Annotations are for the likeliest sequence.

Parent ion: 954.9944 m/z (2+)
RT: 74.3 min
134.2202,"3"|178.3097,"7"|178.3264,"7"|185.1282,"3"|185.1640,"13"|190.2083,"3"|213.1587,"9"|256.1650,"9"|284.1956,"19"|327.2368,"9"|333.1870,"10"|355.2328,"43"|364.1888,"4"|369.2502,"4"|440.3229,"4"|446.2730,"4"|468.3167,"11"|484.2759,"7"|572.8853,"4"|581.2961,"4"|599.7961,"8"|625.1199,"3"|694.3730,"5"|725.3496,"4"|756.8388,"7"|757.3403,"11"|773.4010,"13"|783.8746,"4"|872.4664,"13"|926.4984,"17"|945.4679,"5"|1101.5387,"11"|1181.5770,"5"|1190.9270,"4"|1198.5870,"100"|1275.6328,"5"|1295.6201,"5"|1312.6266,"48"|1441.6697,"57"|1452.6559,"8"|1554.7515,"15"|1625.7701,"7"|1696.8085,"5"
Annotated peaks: 185.13 -> IA internal; 185.16 -> a2; 213.16 -> b2; 256.17 -> IAA internal; 284.20 -> b3; 327.24 -> a4; 333.19 -> y3; 355.23 -> b4; 369.25 -> IAAI internal; 440.32 -> a5; 446.27 -> y4; 468.32 -> b5; 599.80 -> y10^2; 694.37 -> b7-NH3; 773.40 -> y6; 872.47 -> y7; 1101.54 -> y9; 1198.59 -> y10; 1312.63 -> y11; 1441.67 -> y12; 1554.75 -> y13
Proposed peptide: VIAAIENPNDVC(+125.05)VISAR (very strong, 99%)
Chemical formula: C82H137N23O27S
Theoretical neutral mass: 1907.9775 Da
Precursor mass error: -1.7 ppm
Matched intensity: 76%
Bonds covered: 11 of 16
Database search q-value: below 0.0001
From protein: Small ribosomal subunit protein uS2 (FGENESH: predicted gene_3.346, A0A061AVR2)
Residues: 66-82
Neutral mass: 1907.974 Da
Order not fixed by the main ion series: V1-I2, N9-D10, C12-V13, S15-R17

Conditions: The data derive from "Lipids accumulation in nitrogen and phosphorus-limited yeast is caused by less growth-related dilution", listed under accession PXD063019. Organisms in this study: Yarrowia lipolytica and Rhodotorula toruloides. The peptides come from proteins digested with trypsin. Precursors were fragmented using HCD.